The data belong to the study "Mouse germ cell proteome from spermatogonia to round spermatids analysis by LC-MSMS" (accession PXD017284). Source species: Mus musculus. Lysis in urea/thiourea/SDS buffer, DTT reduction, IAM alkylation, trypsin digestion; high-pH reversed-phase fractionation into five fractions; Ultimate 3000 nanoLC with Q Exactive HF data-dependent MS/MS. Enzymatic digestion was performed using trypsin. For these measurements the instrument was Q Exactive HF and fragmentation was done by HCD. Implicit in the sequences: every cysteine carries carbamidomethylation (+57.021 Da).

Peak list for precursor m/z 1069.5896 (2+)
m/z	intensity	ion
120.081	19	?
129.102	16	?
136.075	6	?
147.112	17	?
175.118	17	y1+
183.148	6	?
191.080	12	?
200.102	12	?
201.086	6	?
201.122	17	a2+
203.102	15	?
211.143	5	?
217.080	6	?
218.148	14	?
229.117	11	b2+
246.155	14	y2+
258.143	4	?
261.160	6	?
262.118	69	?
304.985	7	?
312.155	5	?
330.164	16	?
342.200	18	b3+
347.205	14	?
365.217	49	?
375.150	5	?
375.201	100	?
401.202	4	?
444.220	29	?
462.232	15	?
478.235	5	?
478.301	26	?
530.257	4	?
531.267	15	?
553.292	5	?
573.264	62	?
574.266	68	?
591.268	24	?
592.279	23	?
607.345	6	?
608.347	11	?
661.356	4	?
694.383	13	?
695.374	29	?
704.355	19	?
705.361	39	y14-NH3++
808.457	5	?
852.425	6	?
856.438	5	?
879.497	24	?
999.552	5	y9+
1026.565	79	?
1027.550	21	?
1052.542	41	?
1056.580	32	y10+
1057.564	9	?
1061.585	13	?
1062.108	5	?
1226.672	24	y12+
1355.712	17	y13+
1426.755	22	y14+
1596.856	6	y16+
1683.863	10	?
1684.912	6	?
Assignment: LDLLSGLAEGLGGNIEQLVAR (0.99)
Elemental formula: C93H160N26O31
Precursor error: -4.5 ppm
Bond coverage: 10 of 20
Protein match: Transportin-1 (Tnpo1, Q8BFY9)
Residues: 653-673
Taxon: Mus musculus
Specificity: one end was not made by the enzyme
Order not fixed by the main ion series: L1-D2, L4-S5, G6-L7, G10-L11, G13-V19